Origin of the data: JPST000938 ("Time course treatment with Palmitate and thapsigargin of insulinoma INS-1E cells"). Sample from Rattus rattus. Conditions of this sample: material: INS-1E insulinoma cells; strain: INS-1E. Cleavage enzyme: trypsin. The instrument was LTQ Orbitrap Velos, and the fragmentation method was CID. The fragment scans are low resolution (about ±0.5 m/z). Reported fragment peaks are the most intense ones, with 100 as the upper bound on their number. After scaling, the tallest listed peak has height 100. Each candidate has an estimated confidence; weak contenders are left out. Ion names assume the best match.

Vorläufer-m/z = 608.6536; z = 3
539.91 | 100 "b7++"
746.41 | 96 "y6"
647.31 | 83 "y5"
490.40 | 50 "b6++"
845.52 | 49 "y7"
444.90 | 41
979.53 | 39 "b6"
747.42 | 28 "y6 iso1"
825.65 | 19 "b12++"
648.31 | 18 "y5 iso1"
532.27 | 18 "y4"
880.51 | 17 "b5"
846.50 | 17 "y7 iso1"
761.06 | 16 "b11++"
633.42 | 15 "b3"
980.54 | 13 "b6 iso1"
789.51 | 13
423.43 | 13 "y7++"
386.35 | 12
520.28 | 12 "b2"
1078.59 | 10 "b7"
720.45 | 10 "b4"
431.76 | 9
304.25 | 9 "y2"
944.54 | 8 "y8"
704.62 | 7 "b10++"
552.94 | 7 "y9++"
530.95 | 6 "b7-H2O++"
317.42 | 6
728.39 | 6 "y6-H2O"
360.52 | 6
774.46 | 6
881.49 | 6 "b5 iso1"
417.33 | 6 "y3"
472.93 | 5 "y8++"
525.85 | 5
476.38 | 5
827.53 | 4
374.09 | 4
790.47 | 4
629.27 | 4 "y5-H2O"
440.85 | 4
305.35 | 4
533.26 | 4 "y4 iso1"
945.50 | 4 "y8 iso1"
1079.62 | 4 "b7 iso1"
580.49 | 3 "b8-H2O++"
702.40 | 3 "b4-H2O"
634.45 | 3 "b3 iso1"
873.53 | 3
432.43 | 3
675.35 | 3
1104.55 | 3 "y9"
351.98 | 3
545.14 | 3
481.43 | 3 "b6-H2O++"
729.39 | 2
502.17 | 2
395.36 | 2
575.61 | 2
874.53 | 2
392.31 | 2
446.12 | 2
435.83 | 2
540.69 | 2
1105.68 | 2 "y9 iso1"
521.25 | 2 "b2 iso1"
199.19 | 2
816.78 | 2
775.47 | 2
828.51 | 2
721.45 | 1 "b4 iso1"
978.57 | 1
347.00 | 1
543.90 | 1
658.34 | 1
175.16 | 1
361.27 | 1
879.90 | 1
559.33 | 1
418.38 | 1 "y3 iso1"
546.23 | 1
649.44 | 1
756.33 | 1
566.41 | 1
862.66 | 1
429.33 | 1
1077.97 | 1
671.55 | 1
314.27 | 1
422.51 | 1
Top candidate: (+304.21)-SQLSC(+57.02)VVVDDIER
Confidence: 0.99
Competing matches: nothing close
Elemental formula: C69[13C]7H130N21[15N]O27S
Mass error: -0.7 ppm
Intensity explained: 80%
Cleavages seen: 11 of 12
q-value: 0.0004
Protein: Vesicle-fusing ATPase (Nsf, Q9QUL6)
Position in protein: 595-607